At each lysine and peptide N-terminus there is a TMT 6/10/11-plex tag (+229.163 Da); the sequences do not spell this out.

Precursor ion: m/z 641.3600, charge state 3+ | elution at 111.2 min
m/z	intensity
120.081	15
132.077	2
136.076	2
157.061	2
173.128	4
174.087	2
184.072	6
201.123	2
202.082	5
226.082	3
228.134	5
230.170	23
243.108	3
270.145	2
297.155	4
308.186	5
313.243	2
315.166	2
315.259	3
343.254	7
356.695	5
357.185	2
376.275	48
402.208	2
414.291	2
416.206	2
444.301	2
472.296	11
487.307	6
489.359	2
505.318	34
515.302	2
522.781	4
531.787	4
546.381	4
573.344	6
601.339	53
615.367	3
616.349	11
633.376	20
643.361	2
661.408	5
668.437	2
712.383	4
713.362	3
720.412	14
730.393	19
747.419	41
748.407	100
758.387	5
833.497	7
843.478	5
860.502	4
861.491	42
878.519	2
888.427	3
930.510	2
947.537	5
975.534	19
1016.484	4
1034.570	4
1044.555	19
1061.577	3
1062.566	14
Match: LEEFINSLNQEK
Chance of being right: 99%
Modifications: only the fixed ones
Chemical formula: C80[13C]8H142N18[15N]2O27
Calculated mass: 1921.0562 Da
Mass error: +1.0 ppm
Matched intensity: 90%
Bond coverage: 11 of 11
Neutral mass: 1921.058 Da
Fragment annotation: 376.275 is y1+ +K, 505.318 is y2+ +E, 633.376 is y3+ +Q, 747.419 is y4+ +N, 860.502 is y5+ +L, 947.537 is y6+ +S, 1061.577 is y7+ +N, 343.254 is b1+ +L, 472.296 is b2+ +E, 601.339 is b3+ +E, 748.407 is b4+ +F, 861.491 is b5+ +I, 975.534 is b6+ +N, 1062.566 is b7+ +S, 487.307 is y2-H2O+, 615.367 is y3-H2O+, 616.349 is y3-NH3+, 308.186 is y3-H2O++, 930.510 is y6-NH3+, 522.781 is y7-NH3++, 730.393 is b4-H2O+, 843.478 is b5-H2O+, 1044.555 is b7-H2O+, 315.259 is a1+, 444.301 is a2+, 573.344 is a3+, 720.412 is a4+, 833.497 is a5+, 1034.570 is a7+, 173.128 is int. SL-CO, 174.087 is int. NS-CO, 184.072 is int. NS-H2O, 201.123 is int. SL, 202.082 is int. NS, 228.134 is int. IN, 243.108 is int. NQ, 297.155 is int. INS-H2O, 315.166 is int. INS, 120.081 is immonium F, 230.170 is whole tag

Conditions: Taxon: Drosophila melanogaster. Recorded for this sample: run type: fraction series; strain: w1118; material: thorax (skeletal muscle), male; mixed conditions: age 1 week and 8 weeks; fraction: 6. Digestion enzyme: trypsin. Tandem mass spectra were obtained on Orbitrap Fusion by means of HCD fragmentation.